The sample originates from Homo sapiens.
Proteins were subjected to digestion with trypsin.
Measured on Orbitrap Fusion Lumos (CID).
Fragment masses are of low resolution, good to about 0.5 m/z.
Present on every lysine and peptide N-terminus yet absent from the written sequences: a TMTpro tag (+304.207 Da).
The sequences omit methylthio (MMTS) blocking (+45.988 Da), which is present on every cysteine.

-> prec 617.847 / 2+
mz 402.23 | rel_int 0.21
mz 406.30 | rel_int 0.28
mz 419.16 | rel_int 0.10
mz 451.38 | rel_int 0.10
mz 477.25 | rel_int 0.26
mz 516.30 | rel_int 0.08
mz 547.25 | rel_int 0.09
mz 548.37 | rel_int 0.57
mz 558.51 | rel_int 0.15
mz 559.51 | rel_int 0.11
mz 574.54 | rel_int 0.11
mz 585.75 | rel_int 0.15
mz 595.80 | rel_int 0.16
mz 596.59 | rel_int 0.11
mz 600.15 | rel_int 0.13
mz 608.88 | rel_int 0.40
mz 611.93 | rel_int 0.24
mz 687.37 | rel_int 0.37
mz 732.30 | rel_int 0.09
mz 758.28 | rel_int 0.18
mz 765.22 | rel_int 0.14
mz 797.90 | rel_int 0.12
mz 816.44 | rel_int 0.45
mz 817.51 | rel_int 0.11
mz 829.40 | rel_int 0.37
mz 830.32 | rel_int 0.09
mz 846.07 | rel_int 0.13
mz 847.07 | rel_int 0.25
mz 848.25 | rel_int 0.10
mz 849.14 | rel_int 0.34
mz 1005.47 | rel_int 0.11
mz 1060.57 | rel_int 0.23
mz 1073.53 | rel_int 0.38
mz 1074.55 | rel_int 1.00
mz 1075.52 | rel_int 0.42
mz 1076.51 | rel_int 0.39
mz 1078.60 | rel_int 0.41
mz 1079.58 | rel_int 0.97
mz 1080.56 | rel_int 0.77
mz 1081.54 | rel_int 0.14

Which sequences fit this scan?
1. TAAPGNPFR, 0.99

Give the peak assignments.
419.16	y3
687.37	y6
758.28	y7
829.40	y8
406.30	b1
477.25	b2
548.37	b3
816.44	b6
1060.57	b8
402.23	y3-NH3
608.88	p-H2O++
817.51	b6 M+1
830.32	y8 M+1

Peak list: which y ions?
y3, y6, y7 and y8.